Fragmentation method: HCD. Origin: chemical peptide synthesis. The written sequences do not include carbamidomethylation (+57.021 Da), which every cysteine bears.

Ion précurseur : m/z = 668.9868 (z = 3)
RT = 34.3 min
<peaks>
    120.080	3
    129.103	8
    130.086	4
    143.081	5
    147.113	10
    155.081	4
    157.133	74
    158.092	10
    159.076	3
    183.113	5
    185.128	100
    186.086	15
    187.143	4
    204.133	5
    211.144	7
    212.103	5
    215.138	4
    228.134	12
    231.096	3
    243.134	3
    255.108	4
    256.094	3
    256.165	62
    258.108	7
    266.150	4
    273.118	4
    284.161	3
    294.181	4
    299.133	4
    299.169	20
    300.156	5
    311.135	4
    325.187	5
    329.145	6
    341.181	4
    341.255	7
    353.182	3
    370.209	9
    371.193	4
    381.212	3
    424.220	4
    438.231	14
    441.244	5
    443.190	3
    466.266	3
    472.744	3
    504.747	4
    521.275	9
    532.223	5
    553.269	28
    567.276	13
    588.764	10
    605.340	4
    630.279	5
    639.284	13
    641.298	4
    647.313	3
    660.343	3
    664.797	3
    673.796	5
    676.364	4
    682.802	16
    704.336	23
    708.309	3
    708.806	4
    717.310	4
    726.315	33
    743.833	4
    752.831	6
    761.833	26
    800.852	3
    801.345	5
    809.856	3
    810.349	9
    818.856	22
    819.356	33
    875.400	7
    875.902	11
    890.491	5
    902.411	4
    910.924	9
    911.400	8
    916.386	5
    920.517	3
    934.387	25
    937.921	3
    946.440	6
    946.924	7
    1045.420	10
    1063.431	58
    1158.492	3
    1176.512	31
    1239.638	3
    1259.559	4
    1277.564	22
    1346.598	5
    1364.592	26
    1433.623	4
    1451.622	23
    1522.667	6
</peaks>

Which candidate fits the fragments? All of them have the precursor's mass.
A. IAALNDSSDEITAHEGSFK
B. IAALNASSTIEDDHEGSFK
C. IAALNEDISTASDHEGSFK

B fits best.

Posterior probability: 99%
Marked peaks: 120.080: imm. F, 129.103: y1-H2O, 130.086: y1-NH3, 143.081: internal AA, 147.113: y1, 157.133: a2, 158.092: internal NA-CO, 159.076: internal AS, 185.128: b2, 186.086: internal NA, 187.143: internal TI-CO, 215.138: internal TI, 228.134: internal LN, 243.134: internal IE, 255.108: internal NAS-H2O, 256.165: b3, 273.118: internal NAS, 294.181: y2, 299.169: internal ALN, 370.209: internal AALN, 381.212: y3, 438.231: y4, 466.266: b5-NH3, 532.223: y9^2+, 567.276: y5, 588.764: y10^2+, 630.279: y11-H2O^2+, 639.284: y11^2+, 673.796: y12-H2O^2+, 682.802: y12^2+, 704.336: y6, 717.310: y13-H2O^2+, 726.315: y13^2+, 752.831: y14-H2O^2+, 761.833: y14^2+, 801.345: y7-H2O, 809.856: y15-H2O^2+, 810.349: y15-NH3^2+, 818.856: y15^2+, 819.356: y7, 875.400: y16^2+, 875.902: y16^2+ 13C, 902.411: y17-NH3^2+, 910.924: y17^2+, 916.386: y8-H2O, 934.387: y8, 937.921: y18-NH3^2+, 946.440: y18^2+, 1045.420: y9-H2O, 1063.431: y9, 1158.492: y10-H2O, 1176.512: y10, 1259.559: y11-H2O, 1277.564: y11, 1346.598: y12-H2O, 1364.592: y12, 1433.623: y13-H2O, 1451.622: y13, 1522.667: y14